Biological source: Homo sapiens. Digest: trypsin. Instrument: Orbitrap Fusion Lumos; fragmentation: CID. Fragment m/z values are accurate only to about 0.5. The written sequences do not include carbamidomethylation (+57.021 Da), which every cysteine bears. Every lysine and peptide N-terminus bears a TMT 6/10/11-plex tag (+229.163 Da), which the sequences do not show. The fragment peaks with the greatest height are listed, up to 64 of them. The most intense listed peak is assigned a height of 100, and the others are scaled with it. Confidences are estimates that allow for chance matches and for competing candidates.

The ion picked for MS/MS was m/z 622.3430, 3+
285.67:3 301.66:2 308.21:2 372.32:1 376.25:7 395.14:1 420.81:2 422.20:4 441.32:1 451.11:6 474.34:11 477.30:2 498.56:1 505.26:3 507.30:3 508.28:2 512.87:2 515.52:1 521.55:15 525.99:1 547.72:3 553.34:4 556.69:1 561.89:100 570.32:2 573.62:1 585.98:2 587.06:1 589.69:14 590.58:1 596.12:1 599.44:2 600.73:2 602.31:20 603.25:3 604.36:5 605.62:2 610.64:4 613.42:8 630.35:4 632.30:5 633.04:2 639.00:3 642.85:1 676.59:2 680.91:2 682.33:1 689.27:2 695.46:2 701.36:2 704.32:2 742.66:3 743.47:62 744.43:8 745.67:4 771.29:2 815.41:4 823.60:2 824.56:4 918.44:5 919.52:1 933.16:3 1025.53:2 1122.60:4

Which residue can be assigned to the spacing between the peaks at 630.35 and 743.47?
Observed difference: 113.12. Matching residue: leucine or isoleucine (L/I). Residue mass: 113.08.

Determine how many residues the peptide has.
It has 14 residues.

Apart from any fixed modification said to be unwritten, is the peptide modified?
No, none to report.

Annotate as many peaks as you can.
561.89 y10++
743.47 b4
602.31 y5
613.42 b3-NH3
744.43 b4 isotope
376.25 y3
632.30 b9++
630.35 b3
1122.60 y10
815.41 y7
603.25 y5 isotope
505.26 y4
1025.53 y9

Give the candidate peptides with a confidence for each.
DWVIPPINVPENSR (99%)

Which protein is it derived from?
Cadherin-4 (CDH4, P55283), residues 170 to 183.

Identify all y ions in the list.
y3, y4, y5, y7, y9 and y10.

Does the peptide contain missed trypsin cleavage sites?
None.

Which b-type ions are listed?
b3, b4 and b9.